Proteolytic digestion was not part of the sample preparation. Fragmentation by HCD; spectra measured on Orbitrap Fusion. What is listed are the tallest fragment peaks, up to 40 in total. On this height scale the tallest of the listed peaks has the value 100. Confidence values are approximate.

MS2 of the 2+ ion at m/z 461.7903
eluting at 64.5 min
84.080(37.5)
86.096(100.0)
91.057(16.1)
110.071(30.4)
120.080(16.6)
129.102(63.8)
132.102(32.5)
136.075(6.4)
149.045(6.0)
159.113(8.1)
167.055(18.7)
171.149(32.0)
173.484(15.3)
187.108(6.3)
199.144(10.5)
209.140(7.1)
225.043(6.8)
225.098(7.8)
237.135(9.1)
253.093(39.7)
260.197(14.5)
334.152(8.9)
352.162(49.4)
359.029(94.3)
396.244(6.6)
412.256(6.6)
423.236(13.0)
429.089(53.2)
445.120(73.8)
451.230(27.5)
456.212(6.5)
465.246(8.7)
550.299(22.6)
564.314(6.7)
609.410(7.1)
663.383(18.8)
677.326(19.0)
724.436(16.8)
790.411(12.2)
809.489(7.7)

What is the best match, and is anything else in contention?
VVDHVIKI
Confidence: confident

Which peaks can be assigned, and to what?
86.096 Imm-L/I | 352.162 int VDH | 84.080 Imm-K-NH3 | 132.102 y1 | 171.149 a2 | 110.071 Imm-H | 451.230 b4 | 550.299 b5 | 663.383 b6 | 724.436 y6 | 260.197 y2 | 423.236 a4 | 199.144 b2 | 465.246 int DHVI | 609.410 y5 | 396.244 b7(2+) | 412.256 y7(2+)

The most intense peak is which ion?
The ion Imm-L/I gives the peak at m/z 86.096; it corresponds to the immonium ion of leucine or isoleucine.